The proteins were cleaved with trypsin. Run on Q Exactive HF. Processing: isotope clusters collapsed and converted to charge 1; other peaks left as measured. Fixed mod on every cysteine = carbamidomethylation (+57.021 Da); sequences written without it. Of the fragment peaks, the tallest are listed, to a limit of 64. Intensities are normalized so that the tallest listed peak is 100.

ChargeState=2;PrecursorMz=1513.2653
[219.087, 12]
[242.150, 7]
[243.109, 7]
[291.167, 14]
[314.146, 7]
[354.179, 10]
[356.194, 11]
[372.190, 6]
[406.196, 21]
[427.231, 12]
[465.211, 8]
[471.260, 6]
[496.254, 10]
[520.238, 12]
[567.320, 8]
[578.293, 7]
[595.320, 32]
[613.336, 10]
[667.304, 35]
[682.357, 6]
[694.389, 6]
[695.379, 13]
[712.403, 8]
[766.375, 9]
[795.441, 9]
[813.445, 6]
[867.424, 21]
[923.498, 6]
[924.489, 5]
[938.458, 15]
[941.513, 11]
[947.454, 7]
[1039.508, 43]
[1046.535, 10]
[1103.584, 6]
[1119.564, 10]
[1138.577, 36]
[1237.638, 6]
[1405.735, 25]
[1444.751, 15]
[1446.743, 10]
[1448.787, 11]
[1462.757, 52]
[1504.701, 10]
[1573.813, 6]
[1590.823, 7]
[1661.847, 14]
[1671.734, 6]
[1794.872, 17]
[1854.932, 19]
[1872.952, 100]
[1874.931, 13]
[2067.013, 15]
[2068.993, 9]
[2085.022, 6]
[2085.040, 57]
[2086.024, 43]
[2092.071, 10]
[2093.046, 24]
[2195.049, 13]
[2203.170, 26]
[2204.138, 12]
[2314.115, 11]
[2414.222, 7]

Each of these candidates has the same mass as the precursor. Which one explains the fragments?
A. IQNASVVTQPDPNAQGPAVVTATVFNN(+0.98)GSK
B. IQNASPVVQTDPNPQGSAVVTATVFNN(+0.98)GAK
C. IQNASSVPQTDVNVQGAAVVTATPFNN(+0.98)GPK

The peptide is IQNASVVTQPDPNAQGPAVVTATVFNN(+0.98)GSK (A). Matched b and y ions by option: 24 for A, 5 for B and 4 for C.

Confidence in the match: 99%
Peak labels:
* 1872.952 = y19
* 1462.757 = y15
* 1039.508 = y10
* 1138.577 = y11
* 667.304 = y6
* 595.320 = b6-H2O
* 1405.735 = y14
* 867.424 = y8
* 406.196 = y4
* 1854.932 = y19-H2O
* 1444.751 = y15-H2O
* 2067.013 = y21-H2O
* 938.458 = y9
* 291.167 = y3
* 1661.847 = y17
* 695.379 = b7-NH3
* 427.231 = b4
* 520.238 = y5
* 2314.115 = y23
* 941.513 = b9
* 356.194 = b3
* 354.179 = int(AQGP)
* 496.254 = b5-H2O
* 613.336 = b6
* 766.375 = y7
* 795.441 = b8-H2O
* 712.403 = b7
* 242.150 = b2
* 1590.823 = y16
* 314.146 = int(QNA)
* 243.109 = int(QN)
* 923.498 = b9-H2O
* 2085.022 = y21
* 694.389 = b7-H2O
* 372.190 = int(NASV)
* 1237.638 = y12
* 813.445 = b8
* 924.489 = b9-NH3